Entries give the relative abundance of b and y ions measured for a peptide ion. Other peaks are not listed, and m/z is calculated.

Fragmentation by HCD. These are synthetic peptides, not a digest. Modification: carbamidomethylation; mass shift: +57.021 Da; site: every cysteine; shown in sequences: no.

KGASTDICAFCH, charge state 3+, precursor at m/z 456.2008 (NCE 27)
156.077 ; intensité 340 [y1] | 232.092 ; intensité 30 [y3(2+)] |
267.610 ; intensité 40 [y4(2+)] | 280.637 ; intensité 10 [b6(2+)] |
316.107 ; intensité 240 [y2] | 337.179 ; intensité 30 [b7(2+)] |
344.193 ; intensité 20 [b4] | 347.625 ; intensité 210 [y5(2+)] |
404.167 ; intensité 40 [y6(2+)] | 417.195 ; intensité 10 [b8(2+)] |
445.241 ; intensité 40 [b5] | 463.176 ; intensité 300 [y3] |
534.213 ; intensité 509 [y4] | 560.267 ; intensité 999 [b6] |
673.352 ; intensité 440 [b7] | 694.244 ; intensité 410 [y5] |
807.328 ; intensité 20 [y6] | 833.382 ; intensité 50 [b8] |
904.419 ; intensité 10 [b9]

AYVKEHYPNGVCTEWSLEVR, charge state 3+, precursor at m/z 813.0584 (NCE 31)
175.119 ; intensité 200 [y1] | 235.108 ; intensité 659 [b2] |
274.187 ; intensité 440 [y2] | 296.160 ; intensité 20 [b5(2+)] |
334.176 ; intensité 90 [b3] | 403.230 ; intensité 170 [y3] |
516.314 ; intensité 190 [y4] | 551.769 ; intensité 40 [b9(2+)] |
580.280 ; intensité 170 [b10(2+)] | 590.277 ; intensité 90 [y9(2+)] |
591.314 ; intensité 30 [b5] | 603.346 ; intensité 679 [y5] |
629.814 ; intensité 120 [b11(2+)] | 709.830 ; intensité 30 [b12(2+)] |
728.373 ; intensité 310 [b6] | 773.870 ; intensité 280 [y13(2+)] |
789.425 ; intensité 999 [y6] | 824.875 ; intensité 90 [b14(2+)] |
855.401 ; intensité 30 [y14(2+)] | 891.436 ; intensité 509 [b7] |
918.468 ; intensité 509 [y7] | 988.452 ; intensité 40 [y16(2+)] |
1019.516 ; intensité 669 [y8] | 1052.500 ; intensité 80 [y17(2+)] |
1102.532 ; intensité 140 [b9] | 1179.546 ; intensité 959 [y9] |
1258.621 ; intensité 120 [b11] | 1278.615 ; intensité 90 [y10] |
1335.636 ; intensité 130 [y11] | 1449.679 ; intensité 50 [y12] |
1546.732 ; intensité 90 [y13]

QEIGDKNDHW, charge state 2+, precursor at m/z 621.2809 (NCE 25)
205.097 ; intensité 170 [y1] | 258.108 ; intensité 659 [b2] |
342.156 ; intensité 460 [y2] | 371.193 ; intensité 440 [b3] |
436.188 ; intensité 120 [y7(2+)] | 492.730 ; intensité 360 [y8(2+)] |
519.236 ; intensité 709 [b9(2+)] | 543.241 ; intensité 110 [b5] |
557.252 ; intensité 260 [y9(2+)] | 699.321 ; intensité 320 [y5] |
814.348 ; intensité 170 [y6] | 871.369 ; intensité 999 [y7] |
900.406 ; intensité 130 [b8] | 984.453 ; intensité 899 [y8] |
1037.465 ; intensité 160 [b9]

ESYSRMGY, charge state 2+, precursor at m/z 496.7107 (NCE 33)
182.081 ; intensité 470 [y1] | 217.082 ; intensité 190 [b2] |
239.103 ; intensité 160 [y2] | 370.143 ; intensité 30 [y3] |
388.673 ; intensité 40 [y6(2+)] | 432.189 ; intensité 20 [y7(2+)] |
526.244 ; intensité 220 [y4] | 613.276 ; intensité 999 [y5] |
623.278 ; intensité 30 [b5] | 776.340 ; intensité 490 [y6] |
811.340 ; intensité 30 [b7] | 863.372 ; intensité 130 [y7]

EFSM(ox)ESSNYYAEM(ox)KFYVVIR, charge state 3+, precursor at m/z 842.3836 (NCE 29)
175.119 ; intensité 60 [y1] | 277.118 ; intensité 140 [b2] |
288.203 ; intensité 100 [y2] | 364.150 ; intensité 20 [b3] |
387.271 ; intensité 230 [y3] | 462.787 ; intensité 80 [y7(2+)] |
486.340 ; intensité 140 [y4] | 511.186 ; intensité 70 [b4] |
536.305 ; intensité 230 [y8(2+)] | 600.826 ; intensité 90 [y9(2+)] |
636.344 ; intensité 280 [y10(2+)] | 649.403 ; intensité 380 [y5] |
717.876 ; intensité 230 [y11(2+)] | 796.472 ; intensité 410 [y6] |
799.408 ; intensité 240 [y12(2+)] | 856.429 ; intensité 220 [y13(2+)] |
899.945 ; intensité 999 [y14(2+)] | 924.567 ; intensité 150 [y7] |
928.335 ; intensité 80 [b8] | 943.461 ; intensité 999 [y15(2+)] |
1007.983 ; intensité 699 [y16(2+)] | 1071.602 ; intensité 100 [y8] |
1081.500 ; intensité 160 [y17(2+)] | 1125.016 ; intensité 230 [y18(2+)] |
1200.645 ; intensité 220 [y9] | 1271.682 ; intensité 190 [y10] |
1434.745 ; intensité 140 [y11] | 1454.542 ; intensité 50 [b12] |
1597.808 ; intensité 20 [y12] | 1711.851 ; intensité 80 [y13] |
1798.883 ; intensité 40 [y14] | 1885.915 ; intensité 40 [y15]

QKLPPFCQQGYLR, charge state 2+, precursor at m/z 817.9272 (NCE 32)
175.119 ; intensité 80 [y1] | 257.161 ; intensité 110 [b2] |
288.203 ; intensité 20 [y2] | 370.245 ; intensité 559 [b3] |
451.266 ; intensité 10 [y3] | 508.288 ; intensité 30 [y4] |
584.782 ; intensité 160 [y9(2+)] | 633.308 ; intensité 999 [y10(2+)] |
636.346 ; intensité 50 [y5] | 764.405 ; intensité 40 [y6] |
924.436 ; intensité 70 [y7] | 1071.504 ; intensité 70 [y8] |
1168.557 ; intensité 260 [y9] | 1265.609 ; intensité 989 [y10] |
1378.694 ; intensité 150 [y11]

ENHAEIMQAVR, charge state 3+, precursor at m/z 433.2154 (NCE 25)
173.116 ; intensité 10 [y3(2+)] | 175.119 ; intensité 130 [y1] |
237.145 ; intensité 20 [y4(2+)] | 274.187 ; intensité 120 [y2] |
291.119 ; intensité 10 [b5(2+)] | 302.665 ; intensité 70 [y5(2+)] |
345.224 ; intensité 569 [y3] | 347.661 ; intensité 20 [b6(2+)] |
381.152 ; intensité 50 [b3] | 413.182 ; intensité 10 [b7(2+)] |
452.189 ; intensité 80 [b4] | 473.283 ; intensité 999 [y4] |
581.231 ; intensité 480 [b5] | 604.324 ; intensité 300 [y5] |
694.315 ; intensité 519 [b6] | 717.408 ; intensité 20 [y6] |
825.356 ; intensité 80 [b7]

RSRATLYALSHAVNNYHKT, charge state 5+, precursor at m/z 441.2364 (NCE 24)
120.066 ; intensité 125 [y1] | 343.209 ; intensité 125 [b6(2+)] |
361.849 ; intensité 250 [y9(3+)] | 385.219 ; intensité 375 [y3] |
419.567 ; intensité 375 [b11(3+)] | 424.741 ; intensité 375 [b7(2+)] |
443.246 ; intensité 500 [b12(3+)] | 460.259 ; intensité 999 [b8(2+)] |
473.741 ; intensité 375 [y8(2+)] | 476.269 ; intensité 375 [b13(3+)] |
514.283 ; intensité 624 [b14(3+)] | 516.801 ; intensité 500 [b9(2+)] |
542.270 ; intensité 250 [y9(2+)] | 552.297 ; intensité 749 [b15(3+)] |
560.317 ; intensité 624 [b10(2+)] | 585.786 ; intensité 125 [y10(2+)]

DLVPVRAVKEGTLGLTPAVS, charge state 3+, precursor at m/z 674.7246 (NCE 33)
106.050 ; intensité 529 [y1] | 205.118 ; intensité 430 [y2] |
229.118 ; intensité 999 [b2] | 328.187 ; intensité 420 [b3] |
373.208 ; intensité 310 [y4] | 474.256 ; intensité 30 [y5] |
554.330 ; intensité 40 [b10(2+)] | 680.409 ; intensité 40 [b6] |
689.906 ; intensité 140 [b13(2+)] | 718.417 ; intensité 40 [b14(2+)] |
751.446 ; intensité 50 [b7] | 774.959 ; intensité 80 [b15(2+)] |
799.467 ; intensité 509 [y16(2+)] | 825.483 ; intensité 260 [b16(2+)] |
847.994 ; intensité 80 [y17(2+)] | 850.515 ; intensité 280 [b8] |
874.009 ; intensité 50 [b17(2+)] | 909.528 ; intensité 370 [b18(2+)]

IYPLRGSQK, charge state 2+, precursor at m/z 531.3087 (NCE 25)
147.113 ; intensité 40 [y1] | 277.155 ; intensité 210 [b2] |
393.235 ; intensité 999 [y7(2+)] | 419.225 ; intensité 10 [y4] |
474.767 ; intensité 210 [y8(2+)] | 575.326 ; intensité 10 [y5] |
688.410 ; intensité 20 [y6] | 785.463 ; intensité 729 [y7] |
915.505 ; intensité 40 [b8] | 948.526 ; intensité 30 [y8]

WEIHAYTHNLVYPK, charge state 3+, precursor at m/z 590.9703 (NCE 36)
147.113 ; intensité 270 [y1] | 244.166 ; intensité 999 [y2] |
316.129 ; intensité 280 [b2] | 407.229 ; intensité 340 [y3] |
429.213 ; intensité 30 [b3] | 435.745 ; intensité 30 [y7(2+)] |
506.297 ; intensité 40 [y4] | 519.743 ; intensité 130 [b8(2+)] |
566.272 ; intensité 30 [b4] | 576.765 ; intensité 500 [b9(2+)] |
603.319 ; intensité 20 [y10(2+)] | 633.307 ; intensité 150 [b10(2+)] |
637.309 ; intensité 40 [b5] | 671.849 ; intensité 30 [y11(2+)] |
728.391 ; intensité 100 [y12(2+)] | 733.424 ; intensité 100 [y6] |
870.483 ; intensité 40 [y7] | 901.420 ; intensité 30 [b7] |
1134.594 ; intensité 30 [y9] | 1205.631 ; intensité 40 [y10]

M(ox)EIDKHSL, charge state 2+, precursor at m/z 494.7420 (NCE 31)
110.071 ; intensité 340 [immonium H] | 132.102 ; intensité 290 [y1] |
219.134 ; intensité 679 [y2] | 277.085 ; intensité 490 [b2] |
356.193 ; intensité 999 [y3] | 385.679 ; intensité 180 [b6(2+)] |
390.169 ; intensité 270 [b3] | 429.195 ; intensité 350 [b7(2+)] |
484.288 ; intensité 500 [y4] | 599.315 ; intensité 589 [y5] |
712.399 ; intensité 629 [y6] | 841.441 ; intensité 200 [y7]

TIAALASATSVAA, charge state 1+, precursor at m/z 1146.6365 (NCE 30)
215.139 ; intensité 41 [b2] | 286.176 ; intensité 258 [b3] |
357.213 ; intensité 999 [b4] | 470.297 ; intensité 598 [b5] |
541.334 ; intensité 463 [b6] | 628.366 ; intensité 412 [b7] |
699.404 ; intensité 196 [b8] | 800.451 ; intensité 165 [b9]

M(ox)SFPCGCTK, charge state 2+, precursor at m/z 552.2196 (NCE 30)
147.113 ; intensité 80 [y1] | 235.075 ; intensité 260 [b2] |
248.160 ; intensité 20 [y2] | 361.652 ; intensité 190 [y6(2+)] |
382.143 ; intensité 260 [b3] | 408.191 ; intensité 20 [y3] |
435.186 ; intensité 50 [y7(2+)] | 465.213 ; intensité 110 [y4] |
625.243 ; intensité 100 [y5] | 722.296 ; intensité 999 [y6] |
869.364 ; intensité 200 [y7] | 956.396 ; intensité 70 [y8]